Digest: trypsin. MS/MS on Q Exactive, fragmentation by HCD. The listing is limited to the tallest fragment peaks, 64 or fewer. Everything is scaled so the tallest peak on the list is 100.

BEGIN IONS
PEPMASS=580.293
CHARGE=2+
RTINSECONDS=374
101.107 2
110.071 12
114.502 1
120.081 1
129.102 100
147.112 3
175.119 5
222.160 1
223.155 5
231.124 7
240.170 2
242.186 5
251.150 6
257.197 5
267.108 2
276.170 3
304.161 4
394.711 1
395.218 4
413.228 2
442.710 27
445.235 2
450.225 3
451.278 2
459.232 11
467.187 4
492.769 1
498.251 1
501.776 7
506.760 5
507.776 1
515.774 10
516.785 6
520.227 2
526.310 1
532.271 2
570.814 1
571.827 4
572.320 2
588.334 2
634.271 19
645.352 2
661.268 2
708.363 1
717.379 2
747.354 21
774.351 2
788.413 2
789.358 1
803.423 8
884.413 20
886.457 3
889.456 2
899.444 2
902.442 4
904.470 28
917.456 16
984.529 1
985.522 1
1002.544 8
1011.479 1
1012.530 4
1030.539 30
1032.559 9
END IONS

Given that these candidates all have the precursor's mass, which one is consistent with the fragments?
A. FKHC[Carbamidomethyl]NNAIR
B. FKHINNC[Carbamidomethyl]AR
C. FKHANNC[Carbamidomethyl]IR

Result: B, FKHINNC[Carbamidomethyl]AR. Counting the matched b and y ions gives 8 for A, 10 for B and 8 for C.

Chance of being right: 0.99
Assigned peaks: 442.71 (y(7)²⁺); 747.35 (y(6)); 884.41 (y(7)); 634.27 (y(5)); 110.07 (imm(H)); 175.12 (y(1)); 506.76 (y(8)²⁺); 395.22 (b(3)-H2O); 276.17 (b(2)); 413.23 (b(3)); 101.11 (imm(K)); 520.23 (y(4)); 120.08 (imm(F)); 526.31 (b(4))